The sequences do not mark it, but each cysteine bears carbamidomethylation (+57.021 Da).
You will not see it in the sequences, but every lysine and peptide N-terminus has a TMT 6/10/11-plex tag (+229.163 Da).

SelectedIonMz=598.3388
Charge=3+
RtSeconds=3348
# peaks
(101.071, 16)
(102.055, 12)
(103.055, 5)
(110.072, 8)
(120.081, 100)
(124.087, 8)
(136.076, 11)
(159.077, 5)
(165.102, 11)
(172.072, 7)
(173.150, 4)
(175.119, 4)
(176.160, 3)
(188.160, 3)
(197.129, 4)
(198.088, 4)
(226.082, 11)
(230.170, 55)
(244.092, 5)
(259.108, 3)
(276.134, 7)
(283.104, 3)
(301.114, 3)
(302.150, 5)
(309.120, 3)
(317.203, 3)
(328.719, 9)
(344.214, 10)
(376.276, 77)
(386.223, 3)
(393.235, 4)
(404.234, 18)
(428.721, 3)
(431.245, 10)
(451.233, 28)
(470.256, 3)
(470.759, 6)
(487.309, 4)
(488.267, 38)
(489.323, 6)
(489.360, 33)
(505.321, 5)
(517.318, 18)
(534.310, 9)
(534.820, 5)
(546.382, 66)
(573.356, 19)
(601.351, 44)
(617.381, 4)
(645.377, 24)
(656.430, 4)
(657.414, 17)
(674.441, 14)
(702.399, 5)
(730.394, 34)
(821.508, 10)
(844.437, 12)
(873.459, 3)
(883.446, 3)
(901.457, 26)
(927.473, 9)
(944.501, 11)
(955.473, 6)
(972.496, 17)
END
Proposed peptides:
1) NSGIENGAFQGLK, 99%
Modified residues: only the fixed ones | Chemical formula: C73[13C]8H131N19[15N]2O24 | Calculated mass: 1791.9885 Da | Backbone bonds with an ion: 12 of 12 | Protein: Decorin (Dcn, P28654) | Residues: 183-195 | Observed mass: 1791.995 Da
Ions assigned: imm. Q = 101.071 | imm. E = 102.055 | imm. F = 120.081 | internal NG = 172.072 | internal EN-H2O = 226.082 | intact tag = 230.170 | internal EN = 244.092 | internal FQ = 276.134 | internal ENG-H2O = 283.104 | internal ENG = 301.114 | b1 = 344.214 | y1 = 376.276 | b2 = 431.245 | b3-H2O = 470.256 | b3 = 488.267 | y2 = 489.360 | y3 = 546.382 | a4 = 573.356 | b4 = 601.351 | y4-H2O = 656.430 | y4-NH3 = 657.414 | y4 = 674.441 | a5 = 702.399 | b5 = 730.394 | y5 = 821.508 | b6 = 844.437 | a7 = 873.459 | b7-H2O = 883.446 | b7 = 901.457 | a8 = 944.501 | b8-NH3 = 955.473 | b8 = 972.496

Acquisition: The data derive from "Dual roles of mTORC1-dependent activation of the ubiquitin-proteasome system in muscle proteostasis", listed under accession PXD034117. The sample was sourced from Mus musculus. Experimental condition: material: skeletal muscle. The protease used was trypsin. Instrument used: Q Exactive HF.